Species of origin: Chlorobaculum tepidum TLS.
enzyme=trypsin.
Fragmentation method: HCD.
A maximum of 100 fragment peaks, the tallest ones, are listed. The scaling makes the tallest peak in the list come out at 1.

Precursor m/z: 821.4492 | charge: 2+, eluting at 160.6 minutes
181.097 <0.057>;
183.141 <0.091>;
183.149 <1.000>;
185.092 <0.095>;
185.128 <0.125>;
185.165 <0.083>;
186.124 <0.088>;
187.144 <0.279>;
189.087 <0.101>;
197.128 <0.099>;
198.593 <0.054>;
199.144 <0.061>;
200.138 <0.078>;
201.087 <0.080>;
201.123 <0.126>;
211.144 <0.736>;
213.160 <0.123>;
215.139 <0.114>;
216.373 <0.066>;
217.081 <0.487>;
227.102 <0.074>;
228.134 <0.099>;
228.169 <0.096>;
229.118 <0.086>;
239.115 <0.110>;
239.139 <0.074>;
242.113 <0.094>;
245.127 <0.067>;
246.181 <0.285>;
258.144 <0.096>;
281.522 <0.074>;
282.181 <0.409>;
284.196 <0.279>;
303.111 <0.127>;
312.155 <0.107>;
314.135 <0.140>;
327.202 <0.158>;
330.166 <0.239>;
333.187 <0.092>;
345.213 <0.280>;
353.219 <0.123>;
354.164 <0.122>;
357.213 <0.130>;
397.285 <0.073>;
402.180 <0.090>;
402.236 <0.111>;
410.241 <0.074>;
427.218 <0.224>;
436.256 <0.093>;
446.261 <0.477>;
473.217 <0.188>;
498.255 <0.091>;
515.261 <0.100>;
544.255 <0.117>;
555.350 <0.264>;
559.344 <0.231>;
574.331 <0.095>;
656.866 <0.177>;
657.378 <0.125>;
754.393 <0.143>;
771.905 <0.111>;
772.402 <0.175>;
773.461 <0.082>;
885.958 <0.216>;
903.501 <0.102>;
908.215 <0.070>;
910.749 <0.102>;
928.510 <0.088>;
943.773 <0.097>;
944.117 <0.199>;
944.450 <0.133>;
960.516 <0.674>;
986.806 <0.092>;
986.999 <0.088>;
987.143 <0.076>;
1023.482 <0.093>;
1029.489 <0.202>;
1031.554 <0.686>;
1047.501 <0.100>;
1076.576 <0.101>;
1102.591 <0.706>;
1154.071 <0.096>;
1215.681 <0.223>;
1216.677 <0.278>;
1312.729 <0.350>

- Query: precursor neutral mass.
  1640.884 Da, which is the difference m/z − 1.00728 multiplied by 2.

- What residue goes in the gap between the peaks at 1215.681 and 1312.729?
  Observed difference: 97.048. Matching residue: proline (P). Residue mass: 97.053.

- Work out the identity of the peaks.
  246.181,y2 +VK
446.261,y4 +AE
559.344,y5 +I
903.501,y8 +MNV
960.516,y9 +G
1031.554,y10 +A
1102.591,y11 +A
1215.681,y12 +L
1312.729,y13 +P
656.866,y13++
217.081,b2 +TD
330.166,b3 +L
427.218,b4 +P
228.169,y2-H2O
357.213,y3-H2O
312.155,b3-H2O
189.087,a2
282.181,int PLA
284.196,int VIA
303.111,int GMN
327.202,int NVI
353.219,int PLAA
402.180,int GMNV
410.241,int PLAAG
1216.677,y12 13C

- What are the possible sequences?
  TDLPLAAGMNVIAEVK
Estimated confidence: confident, 99%
Also possible: -

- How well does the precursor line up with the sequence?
  Computed m/z 821.4476, giving +1.9 ppm error.

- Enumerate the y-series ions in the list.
  y2, y4, y5, y8, y9, y10, y11, y12 and y13.